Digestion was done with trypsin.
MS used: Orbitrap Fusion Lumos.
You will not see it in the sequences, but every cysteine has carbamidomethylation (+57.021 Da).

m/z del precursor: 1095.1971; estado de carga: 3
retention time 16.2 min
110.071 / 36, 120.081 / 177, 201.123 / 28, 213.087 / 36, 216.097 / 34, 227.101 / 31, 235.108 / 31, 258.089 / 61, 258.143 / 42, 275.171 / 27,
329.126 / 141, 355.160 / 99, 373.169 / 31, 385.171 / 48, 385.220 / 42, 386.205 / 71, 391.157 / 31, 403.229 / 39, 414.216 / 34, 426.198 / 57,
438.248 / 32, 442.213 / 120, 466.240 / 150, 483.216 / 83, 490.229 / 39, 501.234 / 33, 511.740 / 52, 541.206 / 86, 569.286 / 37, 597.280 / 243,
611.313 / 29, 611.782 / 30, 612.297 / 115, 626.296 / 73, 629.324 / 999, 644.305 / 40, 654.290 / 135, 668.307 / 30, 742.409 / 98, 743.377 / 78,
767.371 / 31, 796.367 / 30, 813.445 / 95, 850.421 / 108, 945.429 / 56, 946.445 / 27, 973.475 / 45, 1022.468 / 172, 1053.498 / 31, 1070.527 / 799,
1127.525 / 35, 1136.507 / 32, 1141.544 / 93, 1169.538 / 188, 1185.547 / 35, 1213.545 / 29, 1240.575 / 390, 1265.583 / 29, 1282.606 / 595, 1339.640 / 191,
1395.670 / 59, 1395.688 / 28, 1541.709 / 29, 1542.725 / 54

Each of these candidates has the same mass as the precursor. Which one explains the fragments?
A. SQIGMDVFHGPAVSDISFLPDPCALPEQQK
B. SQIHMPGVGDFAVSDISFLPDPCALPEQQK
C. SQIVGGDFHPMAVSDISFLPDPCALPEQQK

B - SQIHMPGVGDFAVSDISFLPDPCALPEQQK.

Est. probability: 0.99
Identified fragments:
ion	m/z
y5	629.324
y9	1070.527
y11	1282.606
b12	1240.575
b5	597.280
b13	1339.640
b11	1169.538
immonium F	120.081
b10	1022.468
b4	466.240
PCA internal	329.126
PDPCAL internal	654.290
PCAL internal	442.213
y5-NH3	612.297
b8	850.421
PEQ internal	355.160
y6	742.409
y7	813.445
a11	1141.544
PDPCA internal	541.206
PEQQ internal	483.216
y3-NH3	386.205
PC internal	258.089
PGVGD internal	426.198
b15 isotope	1542.725
b10++	511.740
y8	973.475
y2-NH3	258.143
y3-H2O	385.220
y3	403.229
a5	569.286
immonium H	110.071
PD internal	213.087
y10	1185.547
b2	216.097
a4	438.248
SF internal	235.108
PE internal	227.101
GDFA internal	391.157
y9-NH3	1053.498
AVSD internal	373.169
PCALPE internal	668.307
b12-H2O++	611.782
b15	1541.709
y11-NH3	1265.583
y5-H2O	611.313
IS internal	201.123
y12	1395.688
y2	275.171